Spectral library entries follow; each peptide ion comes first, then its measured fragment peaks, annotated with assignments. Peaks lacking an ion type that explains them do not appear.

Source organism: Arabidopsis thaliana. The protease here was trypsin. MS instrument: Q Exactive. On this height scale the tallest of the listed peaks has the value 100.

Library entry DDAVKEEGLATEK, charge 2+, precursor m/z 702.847
147.112	14	y1
228.170	5	VK internal
231.061	24	b2
258.143	9	y2-H2O
274.100	8	a3
276.155	6	y2
302.097	99	b3
373.171	8	a4
377.202	18	y3
401.166	12	b4
448.236	12	y4
494.253	7	y9-NH3^2
502.765	43	y9^2
552.299	16	y10^2
587.816	39	y11^2
618.345	22	y6
645.328	25	y12^2
658.303	12	b6
693.835	49	precursor-H2O^2
747.386	24	y7
787.344	10	b7
858.421	12	y8-H2O
876.427	63	y8
1004.521	100	y9
1129.527	8	b11
ID confidence: near certain

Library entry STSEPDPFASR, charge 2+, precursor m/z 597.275
158.092	2	y1-NH3
161.091	9	a2
171.076	11	b2-H2O
175.121	6	y1
185.092	2	PD-CO internal
189.087	20	b2
199.071	6	SE-H2O internal
213.087	8	PD internal
217.082	10	SE internal
258.107	18	b3-H2O
262.151	4	y2
276.119	3	b3
289.159	8	y5^2
316.165	2	y3-NH3
333.189	3	y3
377.165	2	a4
387.150	10	b4-H2O
395.198	19	y7^2
405.160	3	b4
560.281	2	y5-NH3
577.309	93	y5
692.337	7	y6
772.361	2	y7-NH3
789.387	100	y7
900.421	2	y8-H2O
918.433	8	y8
987.455	2	y9-H2O
1005.462	29	y9
ID confidence: near certain

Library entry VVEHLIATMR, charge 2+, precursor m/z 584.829
158.090	4	y1-NH3
171.148	35	a2
175.118	19	y1
199.143	26	b2
249.097	14	EH-H2O internal
251.150	12	HL internal
267.106	16	EH internal
306.158	7	y2
366.175	7	VEH internal
380.190	10	EHL internal
407.207	10	y3
421.237	64	y7^2
437.250	12	a4
465.245	23	b4
476.749	18	y8-H2O^2
478.243	48	y4
485.758	31	y8^2
535.292	23	y9^2
550.333	7	a5
578.325	13	b5
591.325	89	y5
704.408	100	y6
841.464	50	y7
970.503	76	y8
ID confidence: near certain

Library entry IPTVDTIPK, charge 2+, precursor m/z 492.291
147.112	7	y1
171.112	6	PT-CO internal
173.128	7	TV-CO internal
181.097	3	PT-H2O internal
183.148	6	a2
199.107	3	PT internal
201.122	5	TV internal
211.143	4	b2
226.154	4	y2-H2O
244.164	37	y2
413.201	8	PTVD internal
417.194	4	TVDT internal
435.748	100	y8^2
458.297	5	y4
514.250	7	PTVDT internal
573.323	8	y5
609.323	8	b6-H2O
627.333	6	b6
672.388	13	y6
773.436	30	y7
870.489	20	y8
ID confidence: near certain

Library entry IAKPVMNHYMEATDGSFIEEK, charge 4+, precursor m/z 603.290
147.112	25	y1
157.133	12	a2
173.055	10	DG internal
185.128	10	b2
200.139	29	AK internal
217.081	9	TD internal
243.133	11	IE internal
258.143	22	y2-H2O
259.090	9	EE internal
259.644	16	y4^2
276.152	32	y2
333.178	15	y5^2
348.192	13	SFI internal
387.184	53	y3-H2O
405.194	61	y3
446.246	11	b8^2
518.280	100	y4
527.776	30	b9^2
579.270	14	PVMNH internal
593.301	52	b10^2
657.821	99	b11^2
665.351	83	y5
693.336	74	b12^2
735.364	25	y6-NH3
743.856	15	b13^2
752.382	22	y6
809.407	58	y7
924.425	67	y8
ID confidence: near certain

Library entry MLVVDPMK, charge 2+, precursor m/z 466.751
147.112	11	y1
185.164	5	LV-CO internal
201.104	7	PM-CO internal
213.157	3	LV internal
217.136	99	a2
229.099	10	PM internal
245.131	36	b2
278.152	6	y2
314.170	6	VVD internal
326.187	4	b3-H2O
344.198	9	b3
357.196	7	y3-H2O
375.204	100	y3
411.220	5	VVDP internal
490.229	19	y4
589.298	31	y5
688.369	97	y6
801.453	31	y7
ID confidence: near certain